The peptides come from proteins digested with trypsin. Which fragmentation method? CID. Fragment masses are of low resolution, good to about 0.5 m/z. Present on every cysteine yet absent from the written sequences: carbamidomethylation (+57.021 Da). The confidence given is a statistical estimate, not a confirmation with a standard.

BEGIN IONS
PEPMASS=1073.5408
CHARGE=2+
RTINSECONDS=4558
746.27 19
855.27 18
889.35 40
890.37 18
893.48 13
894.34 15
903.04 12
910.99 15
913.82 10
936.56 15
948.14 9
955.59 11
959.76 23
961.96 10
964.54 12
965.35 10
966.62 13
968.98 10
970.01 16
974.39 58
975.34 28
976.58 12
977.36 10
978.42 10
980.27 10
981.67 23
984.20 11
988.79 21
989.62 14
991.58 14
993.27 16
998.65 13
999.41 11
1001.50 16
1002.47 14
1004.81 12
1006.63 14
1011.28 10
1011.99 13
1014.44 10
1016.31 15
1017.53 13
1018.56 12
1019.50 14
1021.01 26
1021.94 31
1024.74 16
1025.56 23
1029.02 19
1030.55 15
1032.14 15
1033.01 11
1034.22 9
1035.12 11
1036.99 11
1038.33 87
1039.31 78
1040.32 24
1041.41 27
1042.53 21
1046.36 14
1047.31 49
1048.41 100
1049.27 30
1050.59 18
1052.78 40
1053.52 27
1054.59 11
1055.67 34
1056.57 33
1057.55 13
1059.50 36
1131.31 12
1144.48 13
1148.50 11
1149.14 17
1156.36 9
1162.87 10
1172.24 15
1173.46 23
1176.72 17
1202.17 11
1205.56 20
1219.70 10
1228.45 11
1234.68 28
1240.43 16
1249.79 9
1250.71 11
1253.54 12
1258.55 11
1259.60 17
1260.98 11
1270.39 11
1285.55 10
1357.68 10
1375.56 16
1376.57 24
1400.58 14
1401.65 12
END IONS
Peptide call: VFNHCLTGSGVIDWLVSNK
Reliability: highly likely, 90%
Modified residues: only the fixed ones
Explained intensity: 6%
Bonds covered: 3 of 18
Measured neutral mass: 2145.067 Da
Stretches of unproven order: V1-V11, W14-K19
Fragment ions: [(974.39, "y8"), (975.34, "y8 M+1"), (1400.58, "b13"), (1401.65, "b13 M+1"), (1285.55, "b12")]